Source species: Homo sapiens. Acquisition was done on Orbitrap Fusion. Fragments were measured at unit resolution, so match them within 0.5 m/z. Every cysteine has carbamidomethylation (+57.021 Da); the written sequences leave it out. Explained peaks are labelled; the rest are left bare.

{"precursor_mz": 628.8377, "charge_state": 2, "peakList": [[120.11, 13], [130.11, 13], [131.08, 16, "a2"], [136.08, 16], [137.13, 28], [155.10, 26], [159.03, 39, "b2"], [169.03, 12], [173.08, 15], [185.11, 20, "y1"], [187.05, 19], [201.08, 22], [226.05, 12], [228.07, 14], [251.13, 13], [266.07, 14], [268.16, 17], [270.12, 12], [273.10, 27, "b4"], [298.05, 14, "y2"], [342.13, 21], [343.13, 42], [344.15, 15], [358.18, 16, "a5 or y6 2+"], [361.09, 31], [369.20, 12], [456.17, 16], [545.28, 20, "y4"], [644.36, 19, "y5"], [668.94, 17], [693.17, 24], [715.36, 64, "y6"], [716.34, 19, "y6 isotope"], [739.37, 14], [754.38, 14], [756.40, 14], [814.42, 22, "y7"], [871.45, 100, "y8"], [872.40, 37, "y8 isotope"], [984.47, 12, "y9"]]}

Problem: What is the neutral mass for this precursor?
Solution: The value is 1255.661 Da, the product of (m/z − 1.00728) and 2.

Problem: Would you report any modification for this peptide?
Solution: Yes. To report: a heavy SILAC label on R13.

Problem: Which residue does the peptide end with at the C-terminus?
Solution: Arginine (R)

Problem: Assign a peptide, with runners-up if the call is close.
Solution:
1. SAGGIGVAVSCIR[Label:13C(6)15N(4)] (very high)

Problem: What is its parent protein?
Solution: Ribonucleoside-diphosphate reductase large subunit (RRM1, P23921), residues 244 to 256.